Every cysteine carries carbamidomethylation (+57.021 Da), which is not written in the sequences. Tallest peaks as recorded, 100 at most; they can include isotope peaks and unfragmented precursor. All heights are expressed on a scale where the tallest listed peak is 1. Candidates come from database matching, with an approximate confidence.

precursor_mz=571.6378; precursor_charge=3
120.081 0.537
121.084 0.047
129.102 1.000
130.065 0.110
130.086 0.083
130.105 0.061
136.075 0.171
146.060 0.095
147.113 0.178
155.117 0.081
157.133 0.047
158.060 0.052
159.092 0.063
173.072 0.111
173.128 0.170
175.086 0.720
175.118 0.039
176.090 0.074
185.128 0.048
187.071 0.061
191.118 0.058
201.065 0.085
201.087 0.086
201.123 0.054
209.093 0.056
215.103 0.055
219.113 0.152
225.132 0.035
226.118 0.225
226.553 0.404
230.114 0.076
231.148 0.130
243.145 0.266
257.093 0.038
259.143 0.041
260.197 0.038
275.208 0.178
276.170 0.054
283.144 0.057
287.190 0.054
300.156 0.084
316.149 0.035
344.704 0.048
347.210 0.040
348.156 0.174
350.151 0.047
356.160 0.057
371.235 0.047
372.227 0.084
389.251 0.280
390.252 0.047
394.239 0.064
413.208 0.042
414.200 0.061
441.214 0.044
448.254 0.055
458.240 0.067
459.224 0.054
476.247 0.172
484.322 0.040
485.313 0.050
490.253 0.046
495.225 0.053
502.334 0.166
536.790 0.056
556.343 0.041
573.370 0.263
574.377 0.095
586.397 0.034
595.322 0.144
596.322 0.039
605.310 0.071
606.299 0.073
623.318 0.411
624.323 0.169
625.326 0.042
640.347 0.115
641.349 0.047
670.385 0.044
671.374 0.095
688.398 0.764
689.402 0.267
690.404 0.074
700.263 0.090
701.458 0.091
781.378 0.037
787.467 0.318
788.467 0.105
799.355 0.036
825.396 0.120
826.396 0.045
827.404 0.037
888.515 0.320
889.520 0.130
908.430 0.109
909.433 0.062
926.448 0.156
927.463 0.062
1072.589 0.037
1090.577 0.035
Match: KFAEFW[Oxidation]TVDAINKK
Reliability: probable, 90%
Modified residues: oxidation on W6
Formula: C81H121N19O22
Monoisotopic mass: 1711.8934 Da
Error: -1.0 ppm
Explained intensity: 74%
Bond coverage: 12 of 13
Neutral mass: 1711.892 Da
Order not fixed by the main ion series: K1-F2
Fragment ions: 129.102 (y1-H2O), 688.398 (y6), 120.081 (F immonium), 623.318 (b5), 888.515 (y8), 787.467 (y7), 389.251 (y3), 689.402 (y6 13C), 243.145 (internal NK), 573.370 (y5), 275.208 (y2), 147.113 (y1), 348.156 (internal FAE), 476.247 (b4), 173.128 (internal TV-CO), 624.323 (b5 13C), 502.334 (y4), 926.448 (b7), 219.113 (internal FA), 595.322 (a5), 889.520 (y8 13C), 825.396 (b6), 908.430 (b7-H2O), 788.467 (y7 13C), 574.377 (y5 13C), 671.374 (y6-NH3), 201.087 (internal AE), 300.156 (internal DAI), 372.227 (y3-NH3), 130.086 (y1-NH3), 230.114 (b4-NH3(2+)), 690.404 (y6 13C2), 606.299 (b10(2+)), 605.310 (b5-H2O), 458.240 (b4-H2O), 394.239 (y7(2+)), 159.092 (W immonium), 909.433 (b7-H2O 13C), 130.105 (y1-H2O 13C), 187.071 (internal DA), 414.200 (internal DAIN), 191.118 (internal FA-CO), 536.790 (y9-H2O(2+)), 215.103 (internal VD), 448.254 (a4), 276.170 (b2), 459.224 (b4-NH3), 287.190 (y5(2+)), 201.123 (internal TV), 495.225 (internal FAEF), 485.313 (y4-NH3), 344.704 (y6(2+)), 185.128 (internal AI), 350.151 (internal FW[Oxidation]), 390.252 (y3 13C), 121.084 (F immonium 13C), 157.133 (internal AI-CO), 826.396 (b6 13C), 670.385 (y6-H2O), 625.326 (b5 13C2), 556.343 (y5-NH3), 259.143 (b2-NH3), 484.322 (y4-H2O), 347.210 (b3), 596.322 (a5 13C), 1072.589 (y9-H2O), 827.404 (b6 13C2), 1090.577 (y9), 316.149 (internal TVD)

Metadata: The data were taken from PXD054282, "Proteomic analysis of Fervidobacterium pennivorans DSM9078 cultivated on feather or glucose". Taxon: Fervidobacterium pennivorans DSM 9078. Recorded for this sample: strain: DSM 9078; genome: CP003260. The sample was digested using trypsin. These spectra were measured on Orbitrap Exploris 480.